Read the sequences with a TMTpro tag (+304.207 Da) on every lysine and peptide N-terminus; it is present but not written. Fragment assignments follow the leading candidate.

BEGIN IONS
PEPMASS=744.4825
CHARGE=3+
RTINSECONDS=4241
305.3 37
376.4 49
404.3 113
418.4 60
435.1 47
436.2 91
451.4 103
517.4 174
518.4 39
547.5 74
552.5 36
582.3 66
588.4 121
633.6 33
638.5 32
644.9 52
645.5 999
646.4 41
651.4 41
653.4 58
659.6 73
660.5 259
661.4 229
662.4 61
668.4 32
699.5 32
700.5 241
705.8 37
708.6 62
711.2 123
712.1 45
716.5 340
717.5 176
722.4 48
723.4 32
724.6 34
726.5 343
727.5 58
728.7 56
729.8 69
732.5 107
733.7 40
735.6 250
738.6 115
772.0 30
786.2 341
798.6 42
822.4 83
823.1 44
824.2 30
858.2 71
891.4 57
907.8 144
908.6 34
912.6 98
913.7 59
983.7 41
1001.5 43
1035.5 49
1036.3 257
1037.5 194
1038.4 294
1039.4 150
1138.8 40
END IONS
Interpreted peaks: y1 +K = 451.4, y6++ = 660.5, y9++ +PIN = 822.4, y10++ +A = 858.2, y11++ +V = 907.8, b1 +I = 418.4, b2 +V = 517.4, b3 +A = 588.4, b5 +PI = 798.6, b6 +N = 912.6, b8 +PE = 1138.8, b9++ +K = 786.2, precursor-H2O+++ = 738.6, b2 13C = 518.4, b6 13C = 913.7
Assignment: IVAPINPEKPIK 99%
Molecular formula: C86[13C]21H182N18[15N]6O25
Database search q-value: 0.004
From protein: Abelson interacting protein, isoform D (Abi, A0A0B4K774)
Residues: 136-147
Taxon: Drosophila melanogaster
Observed mass: 2230.426 Da
Order not shown by the fragments: P4-I5, P7-E8, P10-I11

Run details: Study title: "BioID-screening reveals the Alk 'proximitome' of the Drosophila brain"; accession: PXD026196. The specimen is from Drosophila melanogaster. Conditions of this sample: material: larval brain; extract: streptavidin pull-down of biotinylated proteins. The sample was digested using trypsin. Mass spectrometer: Orbitrap Fusion Lumos. Fragmentation method: CID. Fragment tolerance: 0.5 m/z.